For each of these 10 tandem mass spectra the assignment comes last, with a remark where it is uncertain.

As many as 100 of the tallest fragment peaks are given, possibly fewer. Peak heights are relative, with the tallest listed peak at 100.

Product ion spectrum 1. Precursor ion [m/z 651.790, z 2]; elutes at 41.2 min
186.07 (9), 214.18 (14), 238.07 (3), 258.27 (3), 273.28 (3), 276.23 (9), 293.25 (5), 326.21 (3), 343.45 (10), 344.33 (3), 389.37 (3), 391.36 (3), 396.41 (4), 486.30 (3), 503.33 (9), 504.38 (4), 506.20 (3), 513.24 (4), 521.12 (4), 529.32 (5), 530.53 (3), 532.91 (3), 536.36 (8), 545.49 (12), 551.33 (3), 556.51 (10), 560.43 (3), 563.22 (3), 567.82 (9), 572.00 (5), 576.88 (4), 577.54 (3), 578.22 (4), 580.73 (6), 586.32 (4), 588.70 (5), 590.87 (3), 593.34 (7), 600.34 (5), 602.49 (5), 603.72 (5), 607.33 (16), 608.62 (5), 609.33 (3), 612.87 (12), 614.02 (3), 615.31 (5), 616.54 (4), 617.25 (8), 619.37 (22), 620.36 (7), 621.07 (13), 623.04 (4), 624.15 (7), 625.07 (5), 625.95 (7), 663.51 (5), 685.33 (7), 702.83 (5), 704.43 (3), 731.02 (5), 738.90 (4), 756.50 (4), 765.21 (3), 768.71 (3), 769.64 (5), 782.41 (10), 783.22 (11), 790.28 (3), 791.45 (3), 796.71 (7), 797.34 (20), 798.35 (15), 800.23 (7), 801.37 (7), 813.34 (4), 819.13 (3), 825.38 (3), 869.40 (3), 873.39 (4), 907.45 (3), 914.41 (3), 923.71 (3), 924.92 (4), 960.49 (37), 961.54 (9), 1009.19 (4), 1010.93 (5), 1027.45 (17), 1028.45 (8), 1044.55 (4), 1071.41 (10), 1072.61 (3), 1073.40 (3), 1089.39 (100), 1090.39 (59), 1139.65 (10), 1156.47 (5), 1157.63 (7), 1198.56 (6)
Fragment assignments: 276.23 y2 | 389.37 y3 | 503.33 y4 | 813.34 y6 | 960.49 y7 | 1089.39 y8 | 545.49 y8^2 | 214.18 b2 | 914.41 b7 | 1027.45 b8 | 1156.47 b9 | 486.30 y4-17 | 1071.41 y8-18 | 326.21 b3-17 | 619.37 b5-18 | 782.41 b6-18 | 783.22 b6-17 | 186.07 a2 | 609.33 a5 | 504.38 y4 isotope | 961.54 y7 isotope | 1028.45 b8 isotope | 1072.61 y8-18 isotope | 1090.39 y8 isotope
Call: NVEM[+15.9949]FM[+31.9898]NIEK
Est. probability: 90%
Runners-up: none
Elemental formula: C54H87N13O20S2; Calculated mass: 1301.5632 Da; Matched intensity: 47%; Taxon: Mus musculus

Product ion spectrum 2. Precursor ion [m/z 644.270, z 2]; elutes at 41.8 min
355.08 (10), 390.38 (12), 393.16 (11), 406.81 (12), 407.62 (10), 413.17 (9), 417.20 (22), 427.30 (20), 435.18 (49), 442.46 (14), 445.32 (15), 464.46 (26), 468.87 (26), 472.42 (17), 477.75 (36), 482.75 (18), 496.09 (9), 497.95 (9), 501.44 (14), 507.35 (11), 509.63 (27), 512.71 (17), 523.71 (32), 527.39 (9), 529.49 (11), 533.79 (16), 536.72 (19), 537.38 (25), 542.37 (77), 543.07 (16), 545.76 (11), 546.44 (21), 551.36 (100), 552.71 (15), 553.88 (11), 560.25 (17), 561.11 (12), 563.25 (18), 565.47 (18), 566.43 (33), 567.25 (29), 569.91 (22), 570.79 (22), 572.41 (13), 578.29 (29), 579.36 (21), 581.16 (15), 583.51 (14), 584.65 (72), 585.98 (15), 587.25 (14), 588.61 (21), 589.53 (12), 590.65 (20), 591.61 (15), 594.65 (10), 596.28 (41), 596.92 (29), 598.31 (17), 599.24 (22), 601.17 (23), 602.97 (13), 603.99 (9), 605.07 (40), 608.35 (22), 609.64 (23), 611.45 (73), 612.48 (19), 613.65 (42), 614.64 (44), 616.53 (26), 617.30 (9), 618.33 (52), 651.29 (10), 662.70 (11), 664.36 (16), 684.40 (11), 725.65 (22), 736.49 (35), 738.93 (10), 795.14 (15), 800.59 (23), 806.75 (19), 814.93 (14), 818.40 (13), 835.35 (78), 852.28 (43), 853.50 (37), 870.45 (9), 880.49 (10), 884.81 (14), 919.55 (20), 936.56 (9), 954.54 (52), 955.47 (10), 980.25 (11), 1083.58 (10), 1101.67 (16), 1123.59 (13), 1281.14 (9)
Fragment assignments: 390.38 y3 | 853.50 y6 | 954.54 y7 | 477.75 y7^2 | 1101.67 y8 | 551.36 y8^2 | 435.18 b4 | 417.20 b4-18 | 880.49 b7-18 | 1123.59 b9-18 | 955.47 y7 isotope
Call: DAFTW[+31.9898]NMNEK
Est. probability: 55%
Runners-up: DAFTWNM[+31.9898]NEK (35%)
Taxon: Mus musculus

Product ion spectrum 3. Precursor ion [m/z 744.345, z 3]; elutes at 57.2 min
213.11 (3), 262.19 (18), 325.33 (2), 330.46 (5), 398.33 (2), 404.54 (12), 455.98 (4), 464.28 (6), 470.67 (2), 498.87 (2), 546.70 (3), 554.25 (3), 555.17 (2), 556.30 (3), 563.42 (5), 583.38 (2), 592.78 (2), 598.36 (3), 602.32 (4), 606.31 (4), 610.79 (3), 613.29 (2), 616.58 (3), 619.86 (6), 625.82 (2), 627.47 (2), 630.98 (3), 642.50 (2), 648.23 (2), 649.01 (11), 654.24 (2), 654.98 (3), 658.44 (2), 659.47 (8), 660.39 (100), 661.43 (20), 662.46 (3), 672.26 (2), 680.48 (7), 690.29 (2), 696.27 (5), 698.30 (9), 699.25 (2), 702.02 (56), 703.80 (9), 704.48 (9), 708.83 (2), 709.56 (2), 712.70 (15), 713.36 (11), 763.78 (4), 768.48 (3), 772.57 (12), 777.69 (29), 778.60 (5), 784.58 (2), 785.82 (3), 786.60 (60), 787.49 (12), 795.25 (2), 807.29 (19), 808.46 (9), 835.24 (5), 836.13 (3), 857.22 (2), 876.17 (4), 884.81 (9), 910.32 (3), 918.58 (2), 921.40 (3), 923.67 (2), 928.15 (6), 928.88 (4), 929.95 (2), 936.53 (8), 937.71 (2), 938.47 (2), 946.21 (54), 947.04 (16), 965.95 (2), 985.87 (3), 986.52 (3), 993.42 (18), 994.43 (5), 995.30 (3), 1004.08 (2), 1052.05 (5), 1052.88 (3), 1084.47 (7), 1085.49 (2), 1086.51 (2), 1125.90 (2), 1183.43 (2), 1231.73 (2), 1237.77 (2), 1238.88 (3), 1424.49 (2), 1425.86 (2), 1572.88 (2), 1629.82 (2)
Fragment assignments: 262.19 y2 | 464.28 y4 | 660.39 y6 | 807.29 y7 | 936.53 y8 | 993.42 y9 | 654.98 y12^2 | 946.21 y17^2 | 1052.05 y19^2 | 702.02 y19^3 | 619.86 b12^2 | 786.60 b15^2 | 884.81 b17^2 | 928.15 b18^2 | 404.54 y7^2 or b8^2 | 712.70 y13^2 or b14^2 | 777.69 b15-18^2 or b15-17^2 | 661.43 y6 isotope | 937.71 y8 isotope | 994.43 y9 isotope
Call: GAPDPRVDDDSLGEFPVSN[+0.9840]SR
Est. probability: 98%
Runners-up: none
Elemental formula: C93H143N27O37; Calculated mass: 2230.0138 Da; Matched intensity: 60%; Taxon: Mus musculus

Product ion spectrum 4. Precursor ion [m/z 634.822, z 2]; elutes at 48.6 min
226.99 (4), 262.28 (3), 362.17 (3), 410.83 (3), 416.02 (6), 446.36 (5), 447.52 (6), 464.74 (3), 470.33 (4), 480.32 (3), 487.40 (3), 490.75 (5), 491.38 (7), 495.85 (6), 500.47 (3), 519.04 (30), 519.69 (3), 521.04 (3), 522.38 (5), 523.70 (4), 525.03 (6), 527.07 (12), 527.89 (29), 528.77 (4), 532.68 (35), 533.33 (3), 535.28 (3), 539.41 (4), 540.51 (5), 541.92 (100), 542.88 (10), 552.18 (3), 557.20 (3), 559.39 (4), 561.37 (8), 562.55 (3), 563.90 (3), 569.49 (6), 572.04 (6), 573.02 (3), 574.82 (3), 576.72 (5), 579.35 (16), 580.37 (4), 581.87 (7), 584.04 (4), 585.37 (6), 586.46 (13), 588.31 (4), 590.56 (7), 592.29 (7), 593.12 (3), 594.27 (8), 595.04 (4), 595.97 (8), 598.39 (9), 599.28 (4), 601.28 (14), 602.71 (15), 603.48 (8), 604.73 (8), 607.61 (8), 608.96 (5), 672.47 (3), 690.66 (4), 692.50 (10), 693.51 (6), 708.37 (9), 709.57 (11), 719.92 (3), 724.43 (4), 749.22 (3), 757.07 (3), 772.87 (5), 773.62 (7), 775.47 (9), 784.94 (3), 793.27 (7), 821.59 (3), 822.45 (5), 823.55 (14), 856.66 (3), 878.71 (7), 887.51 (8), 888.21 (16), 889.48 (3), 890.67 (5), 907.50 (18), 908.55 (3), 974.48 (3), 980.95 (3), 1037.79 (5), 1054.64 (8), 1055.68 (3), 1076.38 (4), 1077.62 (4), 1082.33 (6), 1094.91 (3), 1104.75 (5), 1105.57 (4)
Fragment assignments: 579.35 y4 | 692.50 y5 | 907.50 y7 | 1054.64 y8 | 527.89 y8^2 | 362.17 b3 | 561.37 y4-18 | 775.47 y6-18 | 519.04 y8-18^2 | 559.39 b5-18 | 672.47 b6-18 | 562.55 y4-18 isotope | 580.37 y4 isotope | 908.55 y7 isotope | 1055.68 y8 isotope
Call: TLM[+15.9949]NTIM[+31.9898]QLR
Est. probability: 90%
Runners-up: none
Elemental formula: C51H93N15O18S2; Calculated mass: 1267.6264 Da; Matched intensity: 20%

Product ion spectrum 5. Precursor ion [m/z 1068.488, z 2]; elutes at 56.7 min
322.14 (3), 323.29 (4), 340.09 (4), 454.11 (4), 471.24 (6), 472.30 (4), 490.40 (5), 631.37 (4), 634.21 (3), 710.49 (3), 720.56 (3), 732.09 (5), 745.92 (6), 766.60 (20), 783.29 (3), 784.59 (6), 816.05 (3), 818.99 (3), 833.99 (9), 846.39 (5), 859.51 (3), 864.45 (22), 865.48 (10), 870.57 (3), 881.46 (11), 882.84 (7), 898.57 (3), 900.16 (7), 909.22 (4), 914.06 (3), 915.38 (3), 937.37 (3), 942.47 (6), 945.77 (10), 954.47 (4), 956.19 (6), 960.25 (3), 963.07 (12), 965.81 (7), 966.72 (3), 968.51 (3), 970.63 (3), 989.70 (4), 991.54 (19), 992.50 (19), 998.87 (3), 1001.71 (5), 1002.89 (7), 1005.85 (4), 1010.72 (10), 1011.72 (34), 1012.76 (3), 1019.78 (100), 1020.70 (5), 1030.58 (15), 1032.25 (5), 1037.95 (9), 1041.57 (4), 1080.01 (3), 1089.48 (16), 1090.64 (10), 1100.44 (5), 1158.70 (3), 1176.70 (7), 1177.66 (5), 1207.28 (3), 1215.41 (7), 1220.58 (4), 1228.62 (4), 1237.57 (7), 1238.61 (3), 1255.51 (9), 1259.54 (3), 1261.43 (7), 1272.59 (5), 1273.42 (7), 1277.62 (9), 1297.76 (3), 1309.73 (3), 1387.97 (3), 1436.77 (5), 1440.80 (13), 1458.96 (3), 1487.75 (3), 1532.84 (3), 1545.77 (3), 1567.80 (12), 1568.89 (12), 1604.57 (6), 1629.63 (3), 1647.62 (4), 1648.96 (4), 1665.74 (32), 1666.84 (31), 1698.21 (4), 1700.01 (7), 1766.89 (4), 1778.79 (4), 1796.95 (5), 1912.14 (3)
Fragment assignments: 710.49 y6 | 864.45 y8 | 992.50 y9 | 1089.48 y10 | 1176.70 y11 | 1277.62 y12 | 1440.80 y13 | 1665.74 y15 | 1796.95 y16 | 963.07 y17^2 | 1011.72 y18^2 | 340.09 b3 | 471.24 b4 | 859.51 b7 | 1272.59 b11 | 766.60 y8-98 | 846.39 y8-18 | 991.54 y10-98 | 1158.70 y11-18 | 1259.54 y12-18 | 1778.79 y16-18 | 322.14 b3-18 | 323.29 b3-17 | 942.47 b8-18 | 1030.58 b9-17 | 1255.51 b11-17 | 1766.89 b17-98 | 1567.80 y15-98 or b15-17 | 1019.78 parent-98^2 | 865.48 y8 isotope | 1090.64 y10 isotope | 1177.66 y11 isotope | 1666.84 y15 isotope
Call: NPQMPQYTSPQPGSALS[+79.9663]PR
Est. probability: 75%
Runners-up: NPQMPQYTSPQPGS[+79.9663]ALSPR (20%)
Taxon: Mus musculus

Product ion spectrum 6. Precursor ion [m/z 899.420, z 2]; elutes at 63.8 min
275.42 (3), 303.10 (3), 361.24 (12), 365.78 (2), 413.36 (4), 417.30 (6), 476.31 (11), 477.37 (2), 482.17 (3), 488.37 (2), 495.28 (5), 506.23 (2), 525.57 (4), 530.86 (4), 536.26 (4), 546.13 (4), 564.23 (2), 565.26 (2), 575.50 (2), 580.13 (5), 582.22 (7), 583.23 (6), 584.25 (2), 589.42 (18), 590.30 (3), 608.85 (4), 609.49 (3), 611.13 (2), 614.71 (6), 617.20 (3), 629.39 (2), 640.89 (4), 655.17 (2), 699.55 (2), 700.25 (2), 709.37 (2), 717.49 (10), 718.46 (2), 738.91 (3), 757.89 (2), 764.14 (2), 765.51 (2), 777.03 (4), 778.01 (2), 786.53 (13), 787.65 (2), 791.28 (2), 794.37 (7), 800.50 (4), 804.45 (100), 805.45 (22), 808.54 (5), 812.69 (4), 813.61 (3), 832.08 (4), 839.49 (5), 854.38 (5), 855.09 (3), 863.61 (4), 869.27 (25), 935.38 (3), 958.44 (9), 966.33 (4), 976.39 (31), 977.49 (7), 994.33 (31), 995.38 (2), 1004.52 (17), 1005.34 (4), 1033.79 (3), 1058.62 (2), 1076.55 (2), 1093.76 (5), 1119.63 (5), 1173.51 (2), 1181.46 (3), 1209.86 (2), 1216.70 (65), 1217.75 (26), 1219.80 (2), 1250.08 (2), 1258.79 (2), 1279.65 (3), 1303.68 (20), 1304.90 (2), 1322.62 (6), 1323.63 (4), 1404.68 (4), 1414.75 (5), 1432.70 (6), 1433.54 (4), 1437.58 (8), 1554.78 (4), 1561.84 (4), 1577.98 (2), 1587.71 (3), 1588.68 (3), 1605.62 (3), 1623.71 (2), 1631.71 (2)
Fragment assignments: 361.24 y3 | 476.31 y4 | 589.42 y5 | 717.49 y6 | 804.45 y7 | 1004.52 y9 | 1119.63 y10 | 1216.70 y11 | 608.85 y11^2 | 1303.68 y12 | 1432.70 y13 | 495.28 b3 | 582.22 b4 | 794.37 b6 | 994.33 b8 | 1322.62 b11 | 1437.58 b12 | 1623.71 b14 | 786.53 y7-18 | 1414.75 y13-18 | 564.23 b4-18 | 976.39 b8-18 | 477.37 y4 isotope | 590.30 y5 isotope | 718.46 y6 isotope | 787.65 y7-18 isotope | 805.45 y7 isotope | 977.49 b8-18 isotope | 995.38 b8 isotope | 1005.34 y9 isotope | 1217.75 y11 isotope | 1323.63 b11 isotope | 1433.54 y13 isotope
Call: FW[+31.9898]ESPDTVSQLDSVR
Est. probability: 90%
Runners-up: none
Elemental formula: C78H116N20O29; Calculated mass: 1796.8217 Da; Matched intensity: 67%; Taxon: Mus musculus

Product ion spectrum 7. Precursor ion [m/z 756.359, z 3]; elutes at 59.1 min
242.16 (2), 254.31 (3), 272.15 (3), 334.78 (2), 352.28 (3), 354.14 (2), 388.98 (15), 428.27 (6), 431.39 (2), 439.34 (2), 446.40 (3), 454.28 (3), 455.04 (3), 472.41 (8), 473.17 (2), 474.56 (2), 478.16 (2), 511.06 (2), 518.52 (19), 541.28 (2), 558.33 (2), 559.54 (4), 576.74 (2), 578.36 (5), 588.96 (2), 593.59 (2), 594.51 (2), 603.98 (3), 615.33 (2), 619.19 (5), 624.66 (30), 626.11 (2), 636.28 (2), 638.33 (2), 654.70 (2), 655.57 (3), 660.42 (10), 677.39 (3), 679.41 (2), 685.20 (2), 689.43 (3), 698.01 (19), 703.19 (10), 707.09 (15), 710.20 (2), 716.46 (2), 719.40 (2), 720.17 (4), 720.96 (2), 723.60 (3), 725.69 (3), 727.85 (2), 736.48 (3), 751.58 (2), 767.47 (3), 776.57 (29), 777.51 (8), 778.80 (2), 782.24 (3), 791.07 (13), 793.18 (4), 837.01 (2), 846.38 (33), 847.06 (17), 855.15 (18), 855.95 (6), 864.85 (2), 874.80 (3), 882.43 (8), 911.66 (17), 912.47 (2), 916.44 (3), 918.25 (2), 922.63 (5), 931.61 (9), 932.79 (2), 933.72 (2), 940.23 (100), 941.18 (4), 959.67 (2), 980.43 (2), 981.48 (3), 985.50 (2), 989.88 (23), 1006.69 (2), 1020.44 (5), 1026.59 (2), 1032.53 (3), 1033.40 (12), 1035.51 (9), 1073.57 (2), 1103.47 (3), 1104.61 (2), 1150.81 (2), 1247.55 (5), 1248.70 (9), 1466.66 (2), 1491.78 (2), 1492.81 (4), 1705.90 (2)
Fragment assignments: 578.36 y4 | 679.41 y5 | 776.57 y6 | 388.98 y6^2 | 446.40 y7^2 | 1035.51 y9 | 518.52 y9^2 | 1247.55 y11 | 624.66 y11^2 | 698.01 y12^2 | 791.07 y14^2 | 911.66 y16^2 | 940.23 y17^2 | 989.88 y18^2 | 660.42 y18^3 | 1033.40 y19^2 | 1020.44 b10 | 1491.78 b15 | 846.38 y15-18^2 | 931.61 y17-18^2 | 272.15 b3-17 | 428.27 b5-17 | 541.28 b6-17 | 855.15 y15^2 or b9-18 | 777.51 y6 isotope
Call: SNSVGIQ[+0.9840]DAFPDGSDPTFQKR
Est. probability: 70%
Runners-up: SN[+0.9840]SVGIQDAFPDGSDPTFQKR (10%)
Taxon: Mus musculus

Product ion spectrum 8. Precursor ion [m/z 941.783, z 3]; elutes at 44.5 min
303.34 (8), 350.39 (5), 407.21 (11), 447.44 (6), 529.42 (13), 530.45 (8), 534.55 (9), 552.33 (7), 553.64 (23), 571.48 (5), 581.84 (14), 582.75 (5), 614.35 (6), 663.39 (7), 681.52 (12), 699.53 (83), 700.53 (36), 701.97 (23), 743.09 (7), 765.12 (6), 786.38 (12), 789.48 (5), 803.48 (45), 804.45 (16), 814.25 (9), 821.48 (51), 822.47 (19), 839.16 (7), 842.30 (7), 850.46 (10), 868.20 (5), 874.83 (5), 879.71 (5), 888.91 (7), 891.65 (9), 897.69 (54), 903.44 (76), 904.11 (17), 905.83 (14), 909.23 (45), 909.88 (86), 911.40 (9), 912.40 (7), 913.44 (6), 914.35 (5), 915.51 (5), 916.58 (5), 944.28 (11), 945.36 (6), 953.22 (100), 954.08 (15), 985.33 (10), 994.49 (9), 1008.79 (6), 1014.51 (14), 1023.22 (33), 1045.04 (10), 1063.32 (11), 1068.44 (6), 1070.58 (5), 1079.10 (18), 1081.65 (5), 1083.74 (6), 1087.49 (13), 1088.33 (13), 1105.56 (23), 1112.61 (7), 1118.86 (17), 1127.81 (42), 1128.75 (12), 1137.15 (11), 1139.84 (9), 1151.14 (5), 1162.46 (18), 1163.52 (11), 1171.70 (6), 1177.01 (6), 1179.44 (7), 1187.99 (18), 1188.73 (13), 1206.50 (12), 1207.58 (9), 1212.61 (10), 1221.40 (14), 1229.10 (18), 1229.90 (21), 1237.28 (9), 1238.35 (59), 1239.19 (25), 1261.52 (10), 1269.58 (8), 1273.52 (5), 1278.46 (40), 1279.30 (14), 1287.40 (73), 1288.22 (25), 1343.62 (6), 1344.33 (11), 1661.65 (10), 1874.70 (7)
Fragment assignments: 303.34 y2 | 529.42 y4 | 699.53 y6 | 350.39 y6^2 | 814.25 y7 | 911.40 y8 | 1105.56 y10 | 1162.46 y11 | 581.84 y11^2 | 953.22 y18^2 | 1287.40 y24^2 | 1343.62 y25^2 | 552.33 b5 | 1661.65 b15 | 1261.52 b24^2 | 1273.52 y12-18 | 994.49 y19-98^2 | 1023.22 y20-98^2 | 1177.01 y22-18^2 | 1238.35 y24-98^2 | 821.48 b8-98 | 681.52 b6 or y6-18 | 1087.49 y10-18 or y21-98^2 | 909.23 parent-98^3 | 700.53 y6 isotope | 822.47 b8-98 isotope | 912.40 y8 isotope | 1163.52 y11 isotope
Call: HLTTVEGT[+79.9663]PGTTEQEGPPPDGLPEKR
Est. probability: 75%
Runners-up: HLTTVEGTPGTT[+79.9663]EQEGPPPDGLPEKR (10%); HLTTVEGTPGT[+79.9663]TEQEGPPPDGLPEKR (10%)
Taxon: Mus musculus

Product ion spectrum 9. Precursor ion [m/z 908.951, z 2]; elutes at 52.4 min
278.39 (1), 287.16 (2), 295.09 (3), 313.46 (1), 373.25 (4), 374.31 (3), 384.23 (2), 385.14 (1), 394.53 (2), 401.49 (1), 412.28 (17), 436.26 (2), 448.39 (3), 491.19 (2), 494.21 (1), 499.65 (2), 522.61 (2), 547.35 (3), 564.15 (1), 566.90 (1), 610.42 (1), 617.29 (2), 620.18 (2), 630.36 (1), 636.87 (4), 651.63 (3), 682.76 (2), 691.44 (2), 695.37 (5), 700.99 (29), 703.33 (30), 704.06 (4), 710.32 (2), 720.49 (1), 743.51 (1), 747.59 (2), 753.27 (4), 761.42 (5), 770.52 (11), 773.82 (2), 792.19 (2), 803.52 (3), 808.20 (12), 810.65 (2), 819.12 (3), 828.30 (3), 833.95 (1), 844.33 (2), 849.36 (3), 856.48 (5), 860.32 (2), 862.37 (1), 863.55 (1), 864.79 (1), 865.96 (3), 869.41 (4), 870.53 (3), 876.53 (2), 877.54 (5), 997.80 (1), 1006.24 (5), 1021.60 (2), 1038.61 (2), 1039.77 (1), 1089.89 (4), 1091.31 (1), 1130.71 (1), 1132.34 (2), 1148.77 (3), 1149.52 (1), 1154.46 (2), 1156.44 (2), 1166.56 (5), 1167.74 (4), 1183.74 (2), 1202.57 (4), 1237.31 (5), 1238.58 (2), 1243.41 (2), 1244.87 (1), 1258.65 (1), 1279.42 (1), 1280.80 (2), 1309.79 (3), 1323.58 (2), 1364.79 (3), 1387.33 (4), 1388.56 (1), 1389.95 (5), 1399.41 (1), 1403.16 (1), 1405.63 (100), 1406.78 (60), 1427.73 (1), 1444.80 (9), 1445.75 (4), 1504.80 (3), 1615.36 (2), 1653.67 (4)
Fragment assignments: 373.25 y3 | 747.59 y6 | 1405.63 y12 | 703.33 y12^2 | 1504.80 y13 | 412.28 b4 | 1444.80 b13 | 617.29 y5-17 | 808.20 y14-18^2 | 295.09 b3-18 | 491.19 b5-18 | 761.42 b8-18 | 1653.67 b15-17 | 1406.78 y12 isotope | 1445.75 b13 isotope
Call: SPQVPAAQQM[+31.9898]LNFPEK
Est. probability: 90%
Runners-up: none
Elemental formula: C79H125N21O26S; Calculated mass: 1815.8825 Da; Matched intensity: 53%; Taxon: Mus musculus

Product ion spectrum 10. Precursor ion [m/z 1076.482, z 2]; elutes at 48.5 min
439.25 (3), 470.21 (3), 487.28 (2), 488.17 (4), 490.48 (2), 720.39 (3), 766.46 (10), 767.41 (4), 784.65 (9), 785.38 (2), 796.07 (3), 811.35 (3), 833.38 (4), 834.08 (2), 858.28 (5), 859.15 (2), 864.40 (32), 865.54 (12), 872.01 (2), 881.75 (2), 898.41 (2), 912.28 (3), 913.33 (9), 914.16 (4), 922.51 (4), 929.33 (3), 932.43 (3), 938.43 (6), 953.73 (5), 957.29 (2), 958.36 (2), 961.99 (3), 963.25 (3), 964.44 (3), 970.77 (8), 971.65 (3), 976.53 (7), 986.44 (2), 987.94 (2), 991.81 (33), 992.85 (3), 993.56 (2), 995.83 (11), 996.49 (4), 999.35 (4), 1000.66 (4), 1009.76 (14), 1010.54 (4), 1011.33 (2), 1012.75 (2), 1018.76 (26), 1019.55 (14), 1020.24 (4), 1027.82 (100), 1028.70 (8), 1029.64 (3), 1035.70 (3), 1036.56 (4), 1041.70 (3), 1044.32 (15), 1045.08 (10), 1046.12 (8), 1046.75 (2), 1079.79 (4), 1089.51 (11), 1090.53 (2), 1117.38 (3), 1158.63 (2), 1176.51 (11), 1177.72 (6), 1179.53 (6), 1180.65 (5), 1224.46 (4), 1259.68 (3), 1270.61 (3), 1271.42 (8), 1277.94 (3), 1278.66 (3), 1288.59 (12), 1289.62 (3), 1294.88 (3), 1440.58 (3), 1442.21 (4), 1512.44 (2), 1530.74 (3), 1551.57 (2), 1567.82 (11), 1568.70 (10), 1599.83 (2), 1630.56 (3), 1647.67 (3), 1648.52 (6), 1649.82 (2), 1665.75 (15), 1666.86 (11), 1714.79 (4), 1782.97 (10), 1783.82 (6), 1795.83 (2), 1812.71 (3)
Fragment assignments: 439.25 y3 | 864.40 y8 | 1089.51 y10 | 1176.51 y11 | 1440.58 y13 | 1568.70 y14 | 1665.75 y15 | 833.38 y15^2 | 487.28 b4 | 976.53 b8 | 1288.59 b11 | 766.46 y8-98 | 1179.53 y12-98 | 1567.82 y15-98 | 1647.67 y15-18 | 470.21 b4-17 | 858.28 b7-17 | 1270.61 b11-18 | 1271.42 b11-17 | 784.65 y15-98^2 or y14^2 | 1027.82 parent-98^2 | 859.15 b7-17 isotope | 865.54 y8 isotope | 1090.53 y10 isotope | 1180.65 y12-98 isotope | 1289.62 b11 isotope | 1666.86 y15 isotope
Call: NP[+15.9949]QMPQYTSPQPGSALS[+79.9663]PR
Est. probability: 50%
Runners-up: NPQM[+15.9949]PQYTSPQPGSALS[+79.9663]PR (45%)
Taxon: Mus musculus

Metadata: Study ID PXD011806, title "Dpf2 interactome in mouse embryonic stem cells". Sampled organism(s): Mus musculus. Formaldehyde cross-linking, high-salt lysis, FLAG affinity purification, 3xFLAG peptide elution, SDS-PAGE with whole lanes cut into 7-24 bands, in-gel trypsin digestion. Sample details: strain: E14; material: embryonic stem cells; extract: formaldehyde cross-linked FLAG affinity purification eluate, all gel bands. The sample was digested using trypsin. Spectra were acquired by CID fragmentation; the instrument was LTQ Orbitrap Velos. Fragments were measured at unit resolution, so match them within 0.5 m/z.